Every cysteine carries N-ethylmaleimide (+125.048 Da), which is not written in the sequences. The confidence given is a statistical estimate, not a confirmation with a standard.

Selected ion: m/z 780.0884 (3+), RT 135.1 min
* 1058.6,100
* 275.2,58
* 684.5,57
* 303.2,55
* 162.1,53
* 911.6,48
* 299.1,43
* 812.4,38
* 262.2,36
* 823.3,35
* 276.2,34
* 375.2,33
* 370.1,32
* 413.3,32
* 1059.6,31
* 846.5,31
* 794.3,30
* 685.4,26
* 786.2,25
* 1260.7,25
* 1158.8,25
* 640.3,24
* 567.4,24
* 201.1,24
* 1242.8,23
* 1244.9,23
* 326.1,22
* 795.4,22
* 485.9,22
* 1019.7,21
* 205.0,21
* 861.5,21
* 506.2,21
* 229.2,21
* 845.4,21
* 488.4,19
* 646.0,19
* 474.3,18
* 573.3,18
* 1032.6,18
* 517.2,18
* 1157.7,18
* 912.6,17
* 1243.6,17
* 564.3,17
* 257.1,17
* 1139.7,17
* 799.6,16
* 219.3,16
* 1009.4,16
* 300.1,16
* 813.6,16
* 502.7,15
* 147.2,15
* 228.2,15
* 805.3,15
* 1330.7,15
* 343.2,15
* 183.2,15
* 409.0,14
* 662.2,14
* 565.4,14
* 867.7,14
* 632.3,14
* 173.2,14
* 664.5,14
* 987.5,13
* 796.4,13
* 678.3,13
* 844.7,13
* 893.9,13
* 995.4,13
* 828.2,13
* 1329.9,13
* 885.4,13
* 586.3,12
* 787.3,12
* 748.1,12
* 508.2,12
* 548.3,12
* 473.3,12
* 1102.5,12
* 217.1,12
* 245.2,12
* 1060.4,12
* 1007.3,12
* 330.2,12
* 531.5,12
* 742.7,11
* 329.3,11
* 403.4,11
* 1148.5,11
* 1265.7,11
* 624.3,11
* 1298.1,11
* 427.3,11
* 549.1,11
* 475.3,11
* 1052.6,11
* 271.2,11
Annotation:
147.2,y1+
474.3,y4+
684.5,y6+
812.4,y7+
911.6,y8+
1058.6,y9+
1157.7,y10+
303.2,b2+
564.3,b5+
828.2,b16++
228.2,y2-H2O+
229.2,y2-NH3+
1139.7,y10-H2O+
162.1,a1+
275.2,a2+
685.4,y6+ iso1
912.6,y8+ iso1
1059.6,y9+ iso1
Leading candidate: [+42.0106]-FLFGGLAGM[+15.9949]GATVFVQPLDLVK
Certainty: fairly confident, 85%
Modified residues: acetylation on the N-terminus and oxidation on M9; Formula: C111H172N24O29S; Calculated monoisotopic mass: 2337.2443 Da; Intensity explained: 30%; Backbone bonds with an ion: 9 of 21; Observed mass: 2337.243 Da

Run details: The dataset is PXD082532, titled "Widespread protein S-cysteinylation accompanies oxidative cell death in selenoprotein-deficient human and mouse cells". Species in the dataset: Homo sapiens and Mus musculus. The sample: extract: in-gel tryptic digest. Digestion enzyme: trypsin. Measured on Orbitrap Fusion Lumos (HCD). Fragments were measured at unit resolution, so match them within 0.5 m/z.